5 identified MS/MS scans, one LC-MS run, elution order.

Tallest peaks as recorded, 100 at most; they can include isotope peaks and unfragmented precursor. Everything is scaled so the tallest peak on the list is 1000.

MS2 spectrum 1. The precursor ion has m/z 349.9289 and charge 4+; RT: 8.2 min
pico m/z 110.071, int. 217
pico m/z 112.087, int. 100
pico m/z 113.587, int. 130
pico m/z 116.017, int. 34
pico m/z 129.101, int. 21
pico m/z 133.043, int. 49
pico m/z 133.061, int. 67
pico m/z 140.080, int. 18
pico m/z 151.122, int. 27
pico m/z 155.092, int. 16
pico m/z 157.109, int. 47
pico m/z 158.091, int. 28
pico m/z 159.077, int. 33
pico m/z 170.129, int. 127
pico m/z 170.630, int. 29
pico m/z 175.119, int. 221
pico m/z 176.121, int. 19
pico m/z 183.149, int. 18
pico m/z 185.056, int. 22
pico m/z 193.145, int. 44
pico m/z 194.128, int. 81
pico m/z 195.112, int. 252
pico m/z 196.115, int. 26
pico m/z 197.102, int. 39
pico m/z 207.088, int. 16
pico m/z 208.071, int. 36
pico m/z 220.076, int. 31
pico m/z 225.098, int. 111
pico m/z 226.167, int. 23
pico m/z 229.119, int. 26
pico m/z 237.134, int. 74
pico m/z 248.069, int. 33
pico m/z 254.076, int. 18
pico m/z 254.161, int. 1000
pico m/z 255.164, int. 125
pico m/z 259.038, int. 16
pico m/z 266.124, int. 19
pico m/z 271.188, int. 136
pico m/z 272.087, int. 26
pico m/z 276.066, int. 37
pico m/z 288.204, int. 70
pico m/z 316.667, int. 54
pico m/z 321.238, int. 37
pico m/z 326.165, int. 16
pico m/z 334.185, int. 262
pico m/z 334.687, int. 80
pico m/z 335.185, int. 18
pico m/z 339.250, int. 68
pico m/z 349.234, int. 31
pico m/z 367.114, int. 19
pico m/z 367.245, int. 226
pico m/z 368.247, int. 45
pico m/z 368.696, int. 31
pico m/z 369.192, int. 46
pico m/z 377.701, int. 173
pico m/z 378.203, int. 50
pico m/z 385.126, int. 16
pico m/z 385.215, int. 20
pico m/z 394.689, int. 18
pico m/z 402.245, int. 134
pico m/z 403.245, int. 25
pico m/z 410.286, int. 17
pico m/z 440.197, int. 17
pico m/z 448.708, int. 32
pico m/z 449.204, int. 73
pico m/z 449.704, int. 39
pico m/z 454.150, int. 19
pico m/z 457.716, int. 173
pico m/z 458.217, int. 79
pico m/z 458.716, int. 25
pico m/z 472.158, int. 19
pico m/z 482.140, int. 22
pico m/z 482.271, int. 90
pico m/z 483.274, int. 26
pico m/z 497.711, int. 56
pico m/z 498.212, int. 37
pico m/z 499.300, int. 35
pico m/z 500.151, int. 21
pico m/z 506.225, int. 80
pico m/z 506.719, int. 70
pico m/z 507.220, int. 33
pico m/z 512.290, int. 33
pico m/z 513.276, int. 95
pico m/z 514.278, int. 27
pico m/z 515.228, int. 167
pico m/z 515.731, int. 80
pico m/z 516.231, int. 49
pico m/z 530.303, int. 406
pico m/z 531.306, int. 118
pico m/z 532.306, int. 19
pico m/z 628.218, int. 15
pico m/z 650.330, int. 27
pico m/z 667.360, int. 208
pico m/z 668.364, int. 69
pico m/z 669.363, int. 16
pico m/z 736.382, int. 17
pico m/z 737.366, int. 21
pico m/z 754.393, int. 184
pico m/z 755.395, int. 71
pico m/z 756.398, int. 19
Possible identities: {"RPIDC[+57.0215]SHQNLR picked at isotope +1": "99%"}
Explained intensity: 79%
Fragment annotation: b2 = 254.161, y4 = 530.303, y5^2 = 334.185, b3 = 367.245, y1 = 175.119, immonium H = 110.071, y5 = 667.360, y6 = 754.393, y6^2 = 377.701, y7^2 = 457.716, y8^2 = 515.228, y3 = 402.245, b2 M+1 = 255.164, y4 M+1 = 531.306, internal SH = 225.098, immonium R-17 = 112.087, y4-17 = 513.276, b4 = 482.271, y8-18^2 = 506.225, y5^2 M+1 = 334.687, y8^2 M+1 = 515.731, y7^2 M+1 = 458.217, b2-17 = 237.134, y7-17^2 = 449.204, y6 M+1 = 755.395, y2 = 288.204, y8-17^2 = 506.719, y5 M+1 = 668.364, a3 = 339.250, y6^2 M+1 = 378.203, immonium C(cam) = 133.043, y8^2 M+2 = 516.231, y1-18 = 157.109, y6-17^2 = 369.192, b3 M+1 = 368.247, internal SH-28 = 197.102, y7-17^2 M+1 = 449.704, internal DC[+57.0215] = 276.066, y4-18 = 512.290, internal C[+57.0215]S = 248.069, y8-17^2 M+1 = 507.220, y7-18^2 = 448.708, internal C[+57.0215]S-28 = 220.076, y6-18^2 = 368.696, y1-17 = 158.091, y5-17 = 650.330, y4-17 M+1 = 514.278, internal ID = 229.119, b4 M+1 = 483.274, y7^2 M+2 = 458.716, y3 M+1 = 403.245, a2 = 226.167, y6-17 = 737.366, internal DC[+57.0215]SH = 500.151, y3-17 = 385.215, y1 M+1 = 176.121, y4 M+2 = 532.306, y6 M+2 = 756.398, internal HQ = 266.124, y5^2 M+2 = 335.185, y6-18 = 736.382, internal SH-18 = 207.088, y5 M+2 = 669.363, internal C[+57.0215]SH = 385.126

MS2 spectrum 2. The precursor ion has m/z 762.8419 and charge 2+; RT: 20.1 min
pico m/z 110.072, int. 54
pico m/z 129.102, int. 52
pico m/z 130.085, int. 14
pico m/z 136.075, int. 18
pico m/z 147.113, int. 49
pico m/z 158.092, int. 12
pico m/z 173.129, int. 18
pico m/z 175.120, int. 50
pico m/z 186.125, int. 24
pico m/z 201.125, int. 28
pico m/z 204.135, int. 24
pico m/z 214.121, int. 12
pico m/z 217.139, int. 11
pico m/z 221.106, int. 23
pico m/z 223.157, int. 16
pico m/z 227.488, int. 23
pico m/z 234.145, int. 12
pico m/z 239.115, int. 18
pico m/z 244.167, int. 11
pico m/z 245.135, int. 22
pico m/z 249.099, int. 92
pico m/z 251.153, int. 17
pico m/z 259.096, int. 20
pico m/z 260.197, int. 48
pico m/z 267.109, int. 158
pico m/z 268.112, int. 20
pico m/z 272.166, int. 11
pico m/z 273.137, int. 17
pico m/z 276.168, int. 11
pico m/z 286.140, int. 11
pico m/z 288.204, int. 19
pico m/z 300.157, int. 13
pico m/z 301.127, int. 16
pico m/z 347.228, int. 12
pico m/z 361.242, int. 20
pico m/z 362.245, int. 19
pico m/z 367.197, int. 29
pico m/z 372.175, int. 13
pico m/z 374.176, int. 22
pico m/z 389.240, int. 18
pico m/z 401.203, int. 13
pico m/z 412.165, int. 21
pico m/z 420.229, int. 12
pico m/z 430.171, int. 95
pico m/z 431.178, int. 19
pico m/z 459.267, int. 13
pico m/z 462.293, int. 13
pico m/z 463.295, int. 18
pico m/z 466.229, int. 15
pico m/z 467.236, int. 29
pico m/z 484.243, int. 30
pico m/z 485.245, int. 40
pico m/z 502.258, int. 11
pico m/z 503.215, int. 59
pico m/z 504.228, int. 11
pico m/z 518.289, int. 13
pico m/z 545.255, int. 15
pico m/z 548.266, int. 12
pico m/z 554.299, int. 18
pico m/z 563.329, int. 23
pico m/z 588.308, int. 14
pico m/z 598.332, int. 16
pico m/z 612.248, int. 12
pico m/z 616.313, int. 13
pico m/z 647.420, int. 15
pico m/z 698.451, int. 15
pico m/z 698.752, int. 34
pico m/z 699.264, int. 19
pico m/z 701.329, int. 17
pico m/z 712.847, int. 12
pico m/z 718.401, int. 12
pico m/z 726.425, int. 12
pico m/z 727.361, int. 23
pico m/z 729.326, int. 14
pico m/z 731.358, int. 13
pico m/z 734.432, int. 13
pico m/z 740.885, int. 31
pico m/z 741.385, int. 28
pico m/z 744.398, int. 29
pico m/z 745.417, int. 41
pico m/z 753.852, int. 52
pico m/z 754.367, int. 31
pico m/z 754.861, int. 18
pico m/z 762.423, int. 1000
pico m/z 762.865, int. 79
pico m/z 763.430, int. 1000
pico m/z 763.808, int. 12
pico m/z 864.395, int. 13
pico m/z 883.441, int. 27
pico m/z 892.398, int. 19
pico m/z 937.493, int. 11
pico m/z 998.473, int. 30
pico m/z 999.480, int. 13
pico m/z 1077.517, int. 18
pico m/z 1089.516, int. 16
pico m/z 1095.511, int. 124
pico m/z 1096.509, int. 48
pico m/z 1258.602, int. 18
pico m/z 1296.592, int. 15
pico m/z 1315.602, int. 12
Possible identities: {"EHYPN[+0.9840]GVC[+57.0215]TVYGK": "98%"}
Explained intensity: 23%
Fragment annotation: b2 = 267.109, y10 = 1095.511, b3 = 430.171, b2-18 = 249.099, immonium H = 110.072, y1-18 = 129.102, parent-18^2 = 753.852, y1 = 147.113, y10 M+1 = 1096.509, y9 = 998.473, y3 = 367.197, y8 = 883.441, y2 = 204.135, y2-18 = 186.125, b3-18 = 412.165, b2 M+1 = 268.112, b3 M+1 = 431.178, b6 = 699.264, y10-18 = 1077.517, immonium Y = 136.075, y11 = 1258.602, a2 = 239.115, y1-17 = 130.085, y9 M+1 = 999.480, y10^2 = 548.266

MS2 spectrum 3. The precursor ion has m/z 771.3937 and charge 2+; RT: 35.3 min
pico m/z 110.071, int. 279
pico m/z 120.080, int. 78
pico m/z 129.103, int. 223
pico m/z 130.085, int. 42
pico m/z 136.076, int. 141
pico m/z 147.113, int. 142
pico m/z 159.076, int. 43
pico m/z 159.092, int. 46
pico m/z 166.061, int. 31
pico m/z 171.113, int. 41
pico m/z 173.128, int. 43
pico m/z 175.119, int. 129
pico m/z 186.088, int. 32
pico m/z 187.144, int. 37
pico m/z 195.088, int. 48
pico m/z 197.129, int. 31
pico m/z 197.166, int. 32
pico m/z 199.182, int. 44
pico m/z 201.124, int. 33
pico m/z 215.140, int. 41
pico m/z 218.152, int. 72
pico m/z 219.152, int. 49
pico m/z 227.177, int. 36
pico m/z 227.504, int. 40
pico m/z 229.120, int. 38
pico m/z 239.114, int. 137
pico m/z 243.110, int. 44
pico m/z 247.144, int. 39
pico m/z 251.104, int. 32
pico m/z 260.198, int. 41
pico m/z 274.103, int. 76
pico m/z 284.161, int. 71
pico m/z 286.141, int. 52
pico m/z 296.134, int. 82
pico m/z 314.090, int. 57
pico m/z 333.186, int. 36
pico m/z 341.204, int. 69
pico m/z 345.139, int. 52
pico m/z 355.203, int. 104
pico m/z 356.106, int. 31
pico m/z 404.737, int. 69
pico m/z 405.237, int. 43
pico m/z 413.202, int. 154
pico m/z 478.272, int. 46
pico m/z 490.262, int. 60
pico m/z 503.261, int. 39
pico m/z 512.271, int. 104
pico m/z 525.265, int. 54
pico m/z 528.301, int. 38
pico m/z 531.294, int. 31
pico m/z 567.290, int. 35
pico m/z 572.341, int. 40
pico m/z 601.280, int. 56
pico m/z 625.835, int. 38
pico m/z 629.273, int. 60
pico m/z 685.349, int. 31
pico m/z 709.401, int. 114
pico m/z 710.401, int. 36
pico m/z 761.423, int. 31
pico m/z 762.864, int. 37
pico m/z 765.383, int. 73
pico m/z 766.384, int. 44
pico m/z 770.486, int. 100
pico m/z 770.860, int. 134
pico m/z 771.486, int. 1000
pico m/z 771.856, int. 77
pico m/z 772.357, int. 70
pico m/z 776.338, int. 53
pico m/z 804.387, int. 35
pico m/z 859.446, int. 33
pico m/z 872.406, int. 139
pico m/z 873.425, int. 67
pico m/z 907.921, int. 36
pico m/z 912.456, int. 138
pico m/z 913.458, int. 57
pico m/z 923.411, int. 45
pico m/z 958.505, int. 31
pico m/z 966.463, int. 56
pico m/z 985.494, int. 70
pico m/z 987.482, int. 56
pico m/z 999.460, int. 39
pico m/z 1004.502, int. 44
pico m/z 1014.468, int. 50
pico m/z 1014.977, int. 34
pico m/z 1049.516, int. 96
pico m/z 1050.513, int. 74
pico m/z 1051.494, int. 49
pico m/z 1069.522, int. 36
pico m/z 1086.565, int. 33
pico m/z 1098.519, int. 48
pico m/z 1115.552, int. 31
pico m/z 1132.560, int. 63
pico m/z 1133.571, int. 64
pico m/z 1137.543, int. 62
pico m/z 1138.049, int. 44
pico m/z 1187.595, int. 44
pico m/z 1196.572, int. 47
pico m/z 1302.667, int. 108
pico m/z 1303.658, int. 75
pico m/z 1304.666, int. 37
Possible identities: {"THGLFLPEDENLR picked at isotope +1": "99%"}
Explained intensity: 16%
Fragment annotation: immonium H = 110.071, y7 = 872.406, b2 = 239.114, y1 = 175.119, y11 = 1302.667, b3 = 296.134, immonium F = 120.080, y8 = 985.494, y9 M+1 = 1133.571, y9 = 1132.560, y4 = 531.294

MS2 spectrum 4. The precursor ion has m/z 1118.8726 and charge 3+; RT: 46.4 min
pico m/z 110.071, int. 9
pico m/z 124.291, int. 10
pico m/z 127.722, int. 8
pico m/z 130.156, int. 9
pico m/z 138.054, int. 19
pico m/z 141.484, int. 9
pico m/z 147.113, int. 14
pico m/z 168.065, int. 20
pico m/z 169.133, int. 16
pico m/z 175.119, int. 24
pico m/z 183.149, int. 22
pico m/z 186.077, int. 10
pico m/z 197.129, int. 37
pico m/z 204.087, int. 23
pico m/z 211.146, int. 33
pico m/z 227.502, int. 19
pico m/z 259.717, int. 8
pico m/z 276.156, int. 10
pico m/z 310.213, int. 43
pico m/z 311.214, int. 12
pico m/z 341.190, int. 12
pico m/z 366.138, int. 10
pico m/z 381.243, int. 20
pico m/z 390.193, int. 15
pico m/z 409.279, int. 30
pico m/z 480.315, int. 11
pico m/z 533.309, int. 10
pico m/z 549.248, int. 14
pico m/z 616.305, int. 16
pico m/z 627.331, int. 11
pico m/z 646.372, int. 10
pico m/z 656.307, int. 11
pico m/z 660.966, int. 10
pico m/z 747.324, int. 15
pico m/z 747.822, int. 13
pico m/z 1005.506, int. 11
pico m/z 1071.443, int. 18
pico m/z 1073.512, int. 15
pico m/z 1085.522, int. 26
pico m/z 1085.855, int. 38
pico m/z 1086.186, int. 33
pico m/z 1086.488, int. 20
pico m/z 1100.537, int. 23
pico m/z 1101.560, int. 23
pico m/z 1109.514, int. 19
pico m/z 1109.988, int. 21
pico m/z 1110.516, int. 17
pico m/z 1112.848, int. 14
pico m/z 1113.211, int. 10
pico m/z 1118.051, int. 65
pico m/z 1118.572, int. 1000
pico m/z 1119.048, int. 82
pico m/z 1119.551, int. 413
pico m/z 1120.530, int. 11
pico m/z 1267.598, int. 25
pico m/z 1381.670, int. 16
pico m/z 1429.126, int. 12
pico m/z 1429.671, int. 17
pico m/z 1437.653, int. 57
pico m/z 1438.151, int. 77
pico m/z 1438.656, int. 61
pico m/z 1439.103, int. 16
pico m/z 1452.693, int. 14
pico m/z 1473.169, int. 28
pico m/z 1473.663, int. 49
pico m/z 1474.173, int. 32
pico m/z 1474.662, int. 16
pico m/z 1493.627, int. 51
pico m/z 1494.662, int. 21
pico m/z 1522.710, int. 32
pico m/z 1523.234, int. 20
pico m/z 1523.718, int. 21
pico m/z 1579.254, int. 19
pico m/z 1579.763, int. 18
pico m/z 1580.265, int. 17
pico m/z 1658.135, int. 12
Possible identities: {"VPLVAPEDLRDDIIENAPTSHTEEYSGEEK picked at isotope +1": "90%"}
Explained intensity: 27%
Fragment annotation: y25^2 M+1 = 1438.151, y25^2 M+2 = 1438.656, y25^2 = 1437.653, y13 = 1493.627, y26^2 M+1 = 1473.663, b3 = 310.213, y29^3 M+1 = 1085.855, b2 = 197.129, y29^3 M+2 = 1086.186, y26^2 M+2 = 1474.173, y27^2 = 1522.710, b4 = 409.279, y26^2 = 1473.169, y29^3 = 1085.522, y28^2 = 1579.254, y28^2 M+1 = 1579.763, y9 = 1071.443, y28^2 M+2 = 1580.265, y26^2 M+3 = 1474.662, a2 = 169.133, y13^2 = 747.324, y5 = 549.248, parent-17^3 = 1112.848, y1 = 147.113, y13^2 M+1 = 747.822, y25-17^2 = 1429.126, b3 M+1 = 311.214, b5 = 480.315, y2 = 276.156, immonium H = 110.071

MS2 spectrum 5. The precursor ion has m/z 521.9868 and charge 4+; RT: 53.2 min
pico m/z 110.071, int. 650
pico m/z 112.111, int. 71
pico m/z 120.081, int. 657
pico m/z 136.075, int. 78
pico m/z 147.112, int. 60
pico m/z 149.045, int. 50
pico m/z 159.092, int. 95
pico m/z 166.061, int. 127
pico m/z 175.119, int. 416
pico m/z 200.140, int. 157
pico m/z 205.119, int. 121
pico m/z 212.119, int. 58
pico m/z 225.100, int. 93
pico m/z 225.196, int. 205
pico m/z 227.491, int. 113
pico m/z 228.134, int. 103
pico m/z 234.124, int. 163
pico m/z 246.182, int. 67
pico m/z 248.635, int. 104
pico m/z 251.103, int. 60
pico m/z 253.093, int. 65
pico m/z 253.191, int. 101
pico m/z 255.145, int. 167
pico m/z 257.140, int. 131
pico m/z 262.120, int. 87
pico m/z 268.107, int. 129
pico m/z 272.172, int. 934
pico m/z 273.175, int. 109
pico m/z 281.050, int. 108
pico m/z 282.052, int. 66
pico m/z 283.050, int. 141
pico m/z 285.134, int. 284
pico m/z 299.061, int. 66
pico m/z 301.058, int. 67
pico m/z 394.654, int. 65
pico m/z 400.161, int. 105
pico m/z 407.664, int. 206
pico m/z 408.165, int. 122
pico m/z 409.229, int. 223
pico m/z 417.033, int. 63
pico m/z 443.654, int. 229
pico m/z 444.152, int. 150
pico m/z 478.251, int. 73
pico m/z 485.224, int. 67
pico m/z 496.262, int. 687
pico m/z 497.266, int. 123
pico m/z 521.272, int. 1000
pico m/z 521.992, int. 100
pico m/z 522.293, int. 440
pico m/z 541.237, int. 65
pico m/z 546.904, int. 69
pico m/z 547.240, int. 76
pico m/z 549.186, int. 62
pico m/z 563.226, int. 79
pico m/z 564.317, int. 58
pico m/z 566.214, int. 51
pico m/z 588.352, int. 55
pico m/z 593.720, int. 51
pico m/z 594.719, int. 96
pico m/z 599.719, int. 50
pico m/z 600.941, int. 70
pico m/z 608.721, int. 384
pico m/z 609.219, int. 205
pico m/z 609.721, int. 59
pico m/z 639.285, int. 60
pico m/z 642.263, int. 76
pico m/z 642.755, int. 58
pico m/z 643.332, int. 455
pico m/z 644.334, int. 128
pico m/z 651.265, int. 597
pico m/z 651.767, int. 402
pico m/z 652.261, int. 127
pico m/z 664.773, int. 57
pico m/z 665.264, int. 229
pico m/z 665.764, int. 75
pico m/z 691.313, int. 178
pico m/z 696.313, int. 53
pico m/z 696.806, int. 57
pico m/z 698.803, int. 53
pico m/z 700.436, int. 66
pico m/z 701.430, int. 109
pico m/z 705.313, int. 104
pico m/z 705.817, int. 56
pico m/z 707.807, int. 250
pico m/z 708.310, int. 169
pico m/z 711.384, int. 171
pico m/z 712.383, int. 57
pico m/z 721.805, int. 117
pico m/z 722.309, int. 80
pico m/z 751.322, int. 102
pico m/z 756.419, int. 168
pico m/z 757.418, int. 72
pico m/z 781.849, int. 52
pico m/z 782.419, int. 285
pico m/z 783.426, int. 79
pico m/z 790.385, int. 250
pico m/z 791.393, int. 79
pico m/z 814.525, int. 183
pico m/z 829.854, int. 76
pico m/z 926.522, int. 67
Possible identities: {"FHDYLGDSWGILFSHPR plus a calcium ion in place of two protons (+37.947 Da), site not determined": "90%"}
Fragment annotation: y2 = 272.172, y4 = 496.262, immonium F = 120.081, immonium H = 110.071, y5 = 643.332, y1 = 175.119, b10^2 = 608.721, b2 = 285.134, b11^2 = 665.264, b7^2 = 443.654, y3 = 409.229, b10^2 M+1 = 609.219, y6 = 756.419, y2-17 = 255.145, b7^2 M+1 = 444.152, a2 = 257.140, y5 M+1 = 644.334, y4 M+1 = 497.266, y3^2 = 205.119, b12^2 = 721.805, y2 M+1 = 273.175, b3 = 400.161, y12^2 = 705.313, y4^2 = 248.635, immonium W = 159.092, internal SH = 225.100, b12^2 M+1 = 722.309, b4 = 563.226, immonium Y = 136.075, b14-18^2 = 829.854, b11^2 M+1 = 665.764, y4-18 = 478.251, y6 M+1 = 757.418, y15^3 = 600.941, y16^4 = 485.224, y8 = 926.522, internal HD = 253.093, b10^2 M+2 = 609.721, y12-17^2 = 696.806, y12^2 M+1 = 705.817, y12-18^2 = 696.313, b10-18^2 = 599.719

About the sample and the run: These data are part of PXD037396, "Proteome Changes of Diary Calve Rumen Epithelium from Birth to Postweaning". The sample under study is from Bos taurus. Sample details: strain: Holstein; material: rumen epithelium. The proteins underwent trypsin digestion. The measurements used Q Exactive HF as the mass spectrometer and HCD for fragmentation.